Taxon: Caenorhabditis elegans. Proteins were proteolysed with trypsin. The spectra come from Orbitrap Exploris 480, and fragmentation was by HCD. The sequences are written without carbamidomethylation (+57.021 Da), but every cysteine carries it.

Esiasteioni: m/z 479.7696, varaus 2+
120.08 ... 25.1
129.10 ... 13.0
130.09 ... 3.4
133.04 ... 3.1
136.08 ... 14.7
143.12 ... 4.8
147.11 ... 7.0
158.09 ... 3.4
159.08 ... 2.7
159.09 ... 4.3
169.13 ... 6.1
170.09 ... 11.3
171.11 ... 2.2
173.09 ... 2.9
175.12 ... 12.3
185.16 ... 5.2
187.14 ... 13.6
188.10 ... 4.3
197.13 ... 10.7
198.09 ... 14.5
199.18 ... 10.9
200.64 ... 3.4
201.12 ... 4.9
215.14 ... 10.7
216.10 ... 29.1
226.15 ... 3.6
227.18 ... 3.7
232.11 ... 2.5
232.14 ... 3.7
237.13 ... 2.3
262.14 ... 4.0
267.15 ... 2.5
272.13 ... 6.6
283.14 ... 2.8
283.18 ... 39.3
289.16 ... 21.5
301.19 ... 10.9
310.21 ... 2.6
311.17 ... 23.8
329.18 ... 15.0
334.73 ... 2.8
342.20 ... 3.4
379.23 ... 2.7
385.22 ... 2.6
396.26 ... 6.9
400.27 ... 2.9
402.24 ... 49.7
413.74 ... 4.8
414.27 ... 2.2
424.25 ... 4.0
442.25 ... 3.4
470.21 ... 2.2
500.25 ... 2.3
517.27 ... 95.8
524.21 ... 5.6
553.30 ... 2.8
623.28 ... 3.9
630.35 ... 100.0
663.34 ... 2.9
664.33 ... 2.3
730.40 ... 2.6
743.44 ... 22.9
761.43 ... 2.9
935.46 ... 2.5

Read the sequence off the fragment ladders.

The precursor is at m/z 479.7696, its charge is 2+, and its neutral mass is 957.525 Da.

y-ion series, C-terminus onward, starting at 19.018 (water plus a proton):
y1 175.12: +156.10 = R
y2 232.14: +57.02 = G
y3 289.16: +57.02 = G
y4 402.24: +113.08 = L/I
y5 517.27: +115.03 = D
y6 630.35: +113.08 = L/I
y7 743.44: +113.09 = L/I
MH+ - last y ion: 215.09 = possibly N + T, or Q + S (order not shown)

From the N-terminus, the b series, with one proton (1.007) as its origin:
b ion 216.10: +215.09 = possibly N + T, or Q + S (order not shown)
b ion 329.18: +113.08 = L/I

These steps get as far as (215.09 Da)LLDLGGR, leaving the gaps open. Any L could be I.

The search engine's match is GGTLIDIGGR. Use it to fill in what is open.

215.09: GGT, 215.091 by calculation
Total: 957.524 Da calculated, 957.525 Da from the precursor.

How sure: 99%
What each peak is: y1+ +R (175.12), y2+ +G (232.14), y3+ +G (289.16), y4+ +I (402.24), y5+ +D (517.27), y6+ +I (630.35), y7+ +L (743.44), b3+ +GGT (216.10), b4+ +L (329.18), y1-NH3+ (158.09), y3-NH3+ (272.13), y4-NH3+ (385.22), y5-NH3+ (500.25), y8-H2O++ (413.74), y9-H2O++ (442.25), b3-H2O+ (198.09), b4-H2O+ (311.17), b5-H2O+ (424.25), a3+ (188.10), a4+ (301.19), internal IG-CO (143.12), internal GT (159.08), internal IG (171.11), internal TL-CO (187.14), internal TL-H2O (197.13), internal LI-CO (199.18), internal TL (215.14), internal LI (227.18), internal LID (342.20)